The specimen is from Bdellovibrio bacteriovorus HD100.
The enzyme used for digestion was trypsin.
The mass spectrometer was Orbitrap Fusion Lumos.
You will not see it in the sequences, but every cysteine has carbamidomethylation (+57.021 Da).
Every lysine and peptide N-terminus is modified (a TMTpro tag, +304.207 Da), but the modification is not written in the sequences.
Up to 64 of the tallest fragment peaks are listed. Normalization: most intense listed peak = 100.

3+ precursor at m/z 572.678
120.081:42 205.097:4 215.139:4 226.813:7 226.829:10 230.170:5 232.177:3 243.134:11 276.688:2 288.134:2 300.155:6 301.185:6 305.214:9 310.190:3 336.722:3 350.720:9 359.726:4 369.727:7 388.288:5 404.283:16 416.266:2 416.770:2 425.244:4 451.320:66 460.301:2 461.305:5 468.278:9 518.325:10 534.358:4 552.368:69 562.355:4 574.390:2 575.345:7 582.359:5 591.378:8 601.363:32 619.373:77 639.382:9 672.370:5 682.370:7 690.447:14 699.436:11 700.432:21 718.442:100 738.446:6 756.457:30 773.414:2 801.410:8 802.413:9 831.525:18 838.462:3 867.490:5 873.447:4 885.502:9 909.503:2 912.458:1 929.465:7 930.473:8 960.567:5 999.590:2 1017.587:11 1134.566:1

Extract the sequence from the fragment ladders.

Precursor m/z 572.678, charge 3+, neutral mass 1715.012 Da.

y series, read from the C-terminus, beginning at water plus a proton (19.018):
y1 451.320: +432.302 = K(+304.21)
y2 552.368: +101.048 = T
y3 699.436: +147.068 = F
y4 756.457: +57.021 = G
y5 885.502: +129.045 = E
How far from the last y ion to MH+? 830.52 = an unread stretch

b ladder as read from the N-terminus, with a proton (1.007) as the base:
b1 404.283: +403.276 = V with the terminal +304.21
b2 461.305: +57.022 = G
b3 518.325: +57.020 = G
b4 619.373: +101.048 = T
b5 718.442: +99.069 = V
b6 831.525: +113.083 = L/I
b7 960.567: +129.042 = E
b8 1017.587: +57.020 = G
Taking water and the last b ion from MH+ leaves 680.42 = an unread stretch

With a calculated mass of 1715.011 Da, VGGTVLEGFTK is the matched peptide. Caveat: nothing in these steps tells L from I.

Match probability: 99%
Interpreted peaks: 120.081 is immonium F | 205.097 is int(GF) | 215.139 is int(LE-CO) | 243.134 is int(LE) | 276.688 is y2++ | 300.155 is int(LEG) | 305.214 is tag ion | 369.727 is y4-H2O++ | 404.283 is b1 | 451.320 is y1 | 461.305 is b2 | 518.325 is b3 | 534.358 is y2-H2O | 552.368 is y2 | 591.378 is a4 | 601.363 is b4-H2O | 619.373 is b4 | 690.447 is a5 | 699.436 is y3 | 700.432 is b5-H2O | 718.442 is b5 | 738.446 is y4-H2O | 756.457 is y4 | 831.525 is b6 | 867.490 is y5-H2O | 885.502 is y5 | 960.567 is b7 | 1017.587 is b8